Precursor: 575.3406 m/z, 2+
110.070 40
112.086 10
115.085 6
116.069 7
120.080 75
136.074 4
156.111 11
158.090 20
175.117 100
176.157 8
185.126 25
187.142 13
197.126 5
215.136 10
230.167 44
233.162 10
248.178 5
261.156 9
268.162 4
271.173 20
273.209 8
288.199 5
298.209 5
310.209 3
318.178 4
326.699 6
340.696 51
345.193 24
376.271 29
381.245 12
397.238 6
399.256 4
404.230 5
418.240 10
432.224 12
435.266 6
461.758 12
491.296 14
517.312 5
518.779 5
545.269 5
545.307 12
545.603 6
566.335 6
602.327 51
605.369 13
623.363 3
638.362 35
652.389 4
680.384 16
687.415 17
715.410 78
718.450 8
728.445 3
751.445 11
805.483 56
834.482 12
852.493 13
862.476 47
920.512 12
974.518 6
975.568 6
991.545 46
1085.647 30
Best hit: (+229.16)-DSLGLFLR
Reliability: 99%
Molecular formula: C50[13C]4H89N12[15N]O14 | Calculated mass: 1148.6756 Da | Matched intensity: 57% | Bonds covered: 7 of 7 | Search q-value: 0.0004 | Protein match: U5 small nuclear ribonucleoprotein 200 kDa helicase (NEMVEDRAFT_v1g158557, A7RH22) | Protein positions: 746-753 | Observed mass: 1148.667 Da | Residues whose order the peaks leave open: none
Annotation:
110.070 40 ?
112.086 10 Imm-R-NH3
115.085 6 ?
116.069 7 ?
120.080 75 Imm-F
136.074 4 ?
156.111 11 ?
158.090 20 y1-NH3
175.117 100 y1
176.157 8 ?
185.126 25 ?
187.142 13 ?
197.126 5 ?
215.136 10 ?
230.167 44 whole tag
233.162 10 internal-LF-CO
248.178 5 ?
261.156 9 internal-LF
268.162 4 ?
271.173 20 y2-NH3
273.209 8 ?
288.199 5 y2
298.209 5 ?
310.209 3 ?
318.178 4 internal-GLF
326.699 6 ?
340.696 51 ?
345.193 24 b1
376.271 29 ?
381.245 12 ?
397.238 6 ?
399.256 4 ?
404.230 5 a2
418.240 10 y3-NH3
432.224 12 b2
435.266 6 y3
461.758 12 ?
491.296 14 ?
517.312 5 a3
518.779 5 ?
545.269 5 ?
545.307 12 b3
545.603 6 ?
566.335 6 prec-H2O²⁺
602.327 51 b4
605.369 13 y5
623.363 3 ?
638.362 35 ?
652.389 4 ?
680.384 16 ?
687.415 17 a5
715.410 78 b5
718.450 8 y6
728.445 3 ?
751.445 11 ?
805.483 56 y7
834.482 12 a6
852.493 13 ?
862.476 47 b6
920.512 12 ?
974.518 6 ?
975.568 6 ?
991.545 46 ?
1085.647 30 ?

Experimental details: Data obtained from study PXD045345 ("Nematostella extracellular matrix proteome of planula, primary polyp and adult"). The sample comes from Nematostella vectensis. Recorded for this sample: material: decellularized mesoglea (extracellular matrix). For digestion, trypsin was used. Instrument: Q Exactive.